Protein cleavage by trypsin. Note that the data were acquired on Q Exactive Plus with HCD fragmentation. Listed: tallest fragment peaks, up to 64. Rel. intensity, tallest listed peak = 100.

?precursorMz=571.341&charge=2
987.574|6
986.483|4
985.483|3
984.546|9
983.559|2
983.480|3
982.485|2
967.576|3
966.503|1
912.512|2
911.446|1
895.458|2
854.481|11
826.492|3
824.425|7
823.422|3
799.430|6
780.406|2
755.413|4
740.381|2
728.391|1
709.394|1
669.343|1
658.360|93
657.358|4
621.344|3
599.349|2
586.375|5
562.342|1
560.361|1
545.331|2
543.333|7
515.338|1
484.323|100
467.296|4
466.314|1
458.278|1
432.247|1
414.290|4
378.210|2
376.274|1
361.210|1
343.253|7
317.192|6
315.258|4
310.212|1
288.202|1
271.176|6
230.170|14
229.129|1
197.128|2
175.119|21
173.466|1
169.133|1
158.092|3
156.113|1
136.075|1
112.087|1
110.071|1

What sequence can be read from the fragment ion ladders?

The precursor at m/z 571.341, charge 2+, has a neutral mass of 1140.667 Da.

y series, reading in from the C-terminus, initial value water plus a proton (19.018):
y1 175.119: +156.101 = R
y2 288.202: +113.083 = L/I
y4 484.323: +196.121 = a mass that would fit P + V
y5 599.349: +115.026 = D
y6 728.391: +129.042 = E
y7 799.430: +71.039 = A
Taking the last y ion from MH+ leaves 342.24 = L/I with the terminal +229.16

b ladder as read from the N-terminus, with a proton (1.007) as the base:
b1 343.253: +342.246 = L/I with the terminal +229.16
b2 414.290: +71.037 = A
b3 543.333: +129.043 = E
b4 658.360: +115.027 = D
b5 755.413: +97.053 = P
b6 854.481: +99.068 = V
Interval from the last b ion to the full peptide (MH+ less H2O): 269.18 = a mass that would fit L/I + R

The peptide that matches is [+229.1629]-LAEDPVLR, with a calculated mass of 1140.671 Da. The masses do not tell L from I, so that choice is not read from the ladders.

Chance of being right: 99%
Fragment matches: y4 484.323, b4 658.360, y1 175.119, tag ion 230.170, b6 854.481, b1 343.253, b3 543.333, y7 799.430, y2-NH3 271.176, y4-NH3 467.296, a1 315.258, b5 755.413, b2 414.290, y1-NH3 158.092, y5 599.349, internal PV 197.128, y4-H2O 466.314, internal PV-CO 169.133, y2 288.202, imm(R-NH3) 112.087, a3 515.338, y6 728.391, internal PVL 310.212